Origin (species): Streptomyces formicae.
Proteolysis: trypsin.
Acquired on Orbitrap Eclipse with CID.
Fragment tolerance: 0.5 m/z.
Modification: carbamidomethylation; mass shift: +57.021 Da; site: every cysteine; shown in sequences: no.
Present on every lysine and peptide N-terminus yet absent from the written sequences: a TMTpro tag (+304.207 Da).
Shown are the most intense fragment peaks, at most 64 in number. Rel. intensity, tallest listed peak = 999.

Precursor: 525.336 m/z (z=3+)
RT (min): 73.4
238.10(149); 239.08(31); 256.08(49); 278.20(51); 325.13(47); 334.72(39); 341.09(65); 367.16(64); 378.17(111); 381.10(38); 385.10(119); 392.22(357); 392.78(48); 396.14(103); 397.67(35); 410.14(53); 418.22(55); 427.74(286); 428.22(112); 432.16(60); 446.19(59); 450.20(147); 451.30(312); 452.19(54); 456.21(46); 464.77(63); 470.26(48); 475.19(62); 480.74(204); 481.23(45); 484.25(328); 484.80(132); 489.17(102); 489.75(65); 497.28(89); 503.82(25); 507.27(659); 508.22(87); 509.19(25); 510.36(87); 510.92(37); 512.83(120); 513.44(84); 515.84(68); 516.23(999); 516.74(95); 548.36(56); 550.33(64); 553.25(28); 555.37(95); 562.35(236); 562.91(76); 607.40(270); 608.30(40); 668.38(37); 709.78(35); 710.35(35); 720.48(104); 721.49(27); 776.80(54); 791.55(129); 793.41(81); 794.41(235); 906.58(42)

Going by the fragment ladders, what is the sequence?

Neutral mass 1572.986 Da (precursor m/z 525.336, 3+).

y ions: C-terminus first, starting mass water plus a proton (19.018):
y1 451.30: +432.28 = K(+304.21)
y2 550.33: +99.03 = V
y3 607.40: +57.07 = G
y4 720.48: +113.08 = L/I
y5 791.55: +71.07 = A
y6 906.58: +115.03 = D
Delta (MH+ - last y): 667.41 = a gap of unknown composition

b series, N-terminal end first, starting from the mass of a proton (1.007):
b1 418.22: +417.21 = L/I with the terminal +304.21
b2 555.37: +137.15 = H
b3 668.38: +113.01 = L/I

So the match is LHLDALGVK, and its mass works out to 1572.985 Da. The steps do not tell L from I, so the letters chosen there are not shown by the ladders.

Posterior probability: 99%
Interpreted peaks:
451.30 → y1
550.33 → y2
607.40 → y3
720.48 → y4
791.55 → y5
396.14 → y5(2+)
906.58 → y6
510.36 → y7(2+)
418.22 → b1
555.37 → b2
278.20 → b2(2+)
668.38 → b3
334.72 → b3(2+)
392.22 → b4(2+)
427.74 → b5(2+)
484.25 → b6(2+)
512.83 → b7(2+)
562.35 → b8(2+)
452.19 → y1 iso1
608.30 → y3 iso1
721.49 → y4 iso1